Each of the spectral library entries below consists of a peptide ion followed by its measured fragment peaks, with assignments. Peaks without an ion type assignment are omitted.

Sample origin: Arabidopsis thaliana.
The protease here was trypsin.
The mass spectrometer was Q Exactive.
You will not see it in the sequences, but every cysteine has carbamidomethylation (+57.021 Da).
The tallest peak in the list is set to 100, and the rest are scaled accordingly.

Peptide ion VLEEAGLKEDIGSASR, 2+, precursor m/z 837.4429
590.329 34 y6
602.322 26 y12 2+
657.840 9 y13-H2O 2+
666.844 19 y13 2+
705.353 16 y7
722.358 12 y14-H2O 2+
731.367 53 y14 2+
787.906 48 y15 2+
828.434 31 precursor-H2O 2+
962.495 62 y9
1075.571 23 y10
1084.560 18 b10
1132.599 100 y11
1203.637 65 y12
1332.679 29 y13
1461.721 42 y14
Certainty: 0.99